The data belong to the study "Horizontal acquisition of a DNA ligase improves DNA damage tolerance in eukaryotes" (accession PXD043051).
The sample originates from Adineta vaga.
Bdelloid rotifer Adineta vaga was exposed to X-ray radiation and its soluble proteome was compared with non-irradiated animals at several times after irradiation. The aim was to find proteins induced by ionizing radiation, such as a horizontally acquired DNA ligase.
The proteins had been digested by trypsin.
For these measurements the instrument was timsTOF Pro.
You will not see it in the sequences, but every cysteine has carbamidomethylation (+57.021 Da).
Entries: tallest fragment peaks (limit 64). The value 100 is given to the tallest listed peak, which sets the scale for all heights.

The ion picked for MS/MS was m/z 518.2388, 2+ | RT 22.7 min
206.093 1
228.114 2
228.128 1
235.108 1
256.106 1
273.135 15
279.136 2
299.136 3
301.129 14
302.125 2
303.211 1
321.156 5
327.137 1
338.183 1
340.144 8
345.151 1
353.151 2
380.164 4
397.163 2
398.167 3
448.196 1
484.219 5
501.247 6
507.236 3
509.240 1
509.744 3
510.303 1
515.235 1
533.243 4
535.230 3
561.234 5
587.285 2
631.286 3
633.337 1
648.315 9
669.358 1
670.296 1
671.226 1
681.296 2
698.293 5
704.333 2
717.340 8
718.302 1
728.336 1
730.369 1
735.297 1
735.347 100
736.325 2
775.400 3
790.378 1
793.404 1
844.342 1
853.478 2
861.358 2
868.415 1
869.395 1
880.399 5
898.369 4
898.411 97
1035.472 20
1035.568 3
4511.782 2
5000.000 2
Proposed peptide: HYSFYYR (99%)
Formula: C51H62N12O12
Precursor mass error: +2.0 ppm
Explained intensity: 80%
Bonds covered: 6 of 6
Precursor neutral mass: 1034.463 Da
Identified fragments:
206.093 1 n/a
228.114 2 n/a
228.128 1 n/a
235.108 1 internal SF
256.106 1 n/a
273.135 15 a2
279.136 2 n/a
299.136 3 n/a
301.129 14 b2
302.125 2 n/a
303.211 1 n/a
321.156 5 y2-17
327.137 1 internal YY
338.183 1 y2
340.144 8 n/a
345.151 1 n/a
353.151 2 n/a
380.164 4 n/a
397.163 2 n/a
398.167 3 n/a
448.196 1 n/a
484.219 5 y3-17
501.247 6 y3
507.236 3 a4
509.240 1 precursor-18^2
509.744 3 n/a
510.303 1 n/a
515.235 1 n/a
533.243 4 n/a
535.230 3 b4
561.234 5 internal YSFY
587.285 2 n/a
631.286 3 y4-17
633.337 1 n/a
648.315 9 y4
669.358 1 n/a
670.296 1 a5
671.226 1 n/a
681.296 2 n/a
698.293 5 b5
704.333 2 n/a
717.340 8 y5-18
718.302 1 n/a
728.336 1 n/a
730.369 1 n/a
735.297 1 n/a
735.347 100 y5
736.325 2 n/a
775.400 3 n/a
790.378 1 n/a
793.404 1 n/a
844.342 1 n/a
853.478 2 n/a
861.358 2 b6
868.415 1 n/a
869.395 1 n/a
880.399 5 y6-18
898.369 4 n/a
898.411 97 y6
1035.472 20 precursor
1035.568 3 n/a
4511.782 2 n/a
5000.000 2 n/a